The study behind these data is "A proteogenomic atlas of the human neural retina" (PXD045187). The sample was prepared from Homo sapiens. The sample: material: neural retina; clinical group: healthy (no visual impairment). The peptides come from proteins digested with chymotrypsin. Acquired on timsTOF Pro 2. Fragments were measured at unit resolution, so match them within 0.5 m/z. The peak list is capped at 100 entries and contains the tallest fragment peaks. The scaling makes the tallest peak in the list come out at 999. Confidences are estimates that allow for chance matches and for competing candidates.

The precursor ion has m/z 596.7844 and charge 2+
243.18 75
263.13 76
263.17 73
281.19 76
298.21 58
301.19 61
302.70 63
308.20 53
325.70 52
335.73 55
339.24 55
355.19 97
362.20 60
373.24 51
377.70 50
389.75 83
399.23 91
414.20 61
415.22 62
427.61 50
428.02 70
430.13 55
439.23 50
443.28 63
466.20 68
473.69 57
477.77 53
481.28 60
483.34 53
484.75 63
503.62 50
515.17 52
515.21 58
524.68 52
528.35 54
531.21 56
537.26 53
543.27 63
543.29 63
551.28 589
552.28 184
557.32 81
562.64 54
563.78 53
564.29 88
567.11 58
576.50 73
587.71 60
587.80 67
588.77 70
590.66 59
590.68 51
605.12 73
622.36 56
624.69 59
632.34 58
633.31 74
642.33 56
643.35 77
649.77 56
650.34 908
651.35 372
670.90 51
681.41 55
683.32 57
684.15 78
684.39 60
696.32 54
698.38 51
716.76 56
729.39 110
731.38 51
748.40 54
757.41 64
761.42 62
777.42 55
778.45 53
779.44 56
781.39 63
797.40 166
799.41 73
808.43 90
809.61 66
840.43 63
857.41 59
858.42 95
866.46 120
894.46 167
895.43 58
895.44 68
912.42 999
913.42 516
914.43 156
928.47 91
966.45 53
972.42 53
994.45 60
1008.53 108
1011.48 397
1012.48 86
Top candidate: HLGNEVFDVY, very strong
Modifications: none | Molecular formula: C55H77N13O17 | Theoretical neutral mass: 1191.5560 Da | Mass error: -1.5 ppm | Share of listed intensity explained: 49% | Protein's organism: Homo sapiens | Order taken from the database: H1-G3, N4-E5
Identified fragments:
ion	m/z
y2-H2O+	263.13
y2+	281.19
b3+	308.20
b7++	399.23
y4+	543.27
b5+	551.28
b5+ isotope	552.28
b6-H2O+	632.34
b6-NH3+	633.31
y5+	642.33
b6+	650.34
b6+ isotope	651.35
b7-H2O+	779.44
b7+	797.40
b8-H2O+	894.46
b8+	912.42
b8+ isotope	913.42
b9-NH3+	994.45
b9+	1011.48
b9+ isotope	1012.48